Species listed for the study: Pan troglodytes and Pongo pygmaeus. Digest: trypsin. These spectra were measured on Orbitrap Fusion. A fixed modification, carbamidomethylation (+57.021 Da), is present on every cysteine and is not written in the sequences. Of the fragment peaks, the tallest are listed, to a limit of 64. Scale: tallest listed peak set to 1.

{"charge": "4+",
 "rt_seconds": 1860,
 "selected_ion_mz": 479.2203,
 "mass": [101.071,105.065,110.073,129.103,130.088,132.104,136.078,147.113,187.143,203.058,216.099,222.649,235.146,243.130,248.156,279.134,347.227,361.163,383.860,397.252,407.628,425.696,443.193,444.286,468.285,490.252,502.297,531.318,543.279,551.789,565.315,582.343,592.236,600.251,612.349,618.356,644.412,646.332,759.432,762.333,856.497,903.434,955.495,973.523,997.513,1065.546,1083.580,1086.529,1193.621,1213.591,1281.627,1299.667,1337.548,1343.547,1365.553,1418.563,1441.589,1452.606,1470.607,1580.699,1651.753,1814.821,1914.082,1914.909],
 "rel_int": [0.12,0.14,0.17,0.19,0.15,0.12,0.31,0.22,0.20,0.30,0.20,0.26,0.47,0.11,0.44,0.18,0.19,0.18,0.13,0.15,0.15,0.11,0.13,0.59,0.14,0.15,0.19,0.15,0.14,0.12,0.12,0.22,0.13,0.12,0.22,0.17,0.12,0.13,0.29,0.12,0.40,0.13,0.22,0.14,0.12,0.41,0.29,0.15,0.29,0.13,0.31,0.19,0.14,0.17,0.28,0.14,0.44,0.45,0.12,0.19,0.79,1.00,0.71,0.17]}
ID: VYACEVTHQGLSSPVTK plus a calcium ion in place of two protons (+37.947 Da), site not determined [90%]
Organism: Pan troglodytes
Annotation: [(1814.821, "y16"), (1651.753, "y15"), (444.286, "y4"), (235.146, "a2"), (1452.606, "b13-H2O"), (248.156, "y2"), (136.078, "Imm-Y"), (1365.553, "b12-H2O"), (222.649, "y4^2"), (147.113, "y1"), (1580.699, "y14"), (129.103, "y1-H2O"), (347.227, "y3"), (110.073, "Imm-H"), (618.356, "y6"), (531.318, "y5"), (130.088, "y1-NH3"), (592.236, "b10^2"), (101.071, "Imm-Q"), (1470.607, "b13")]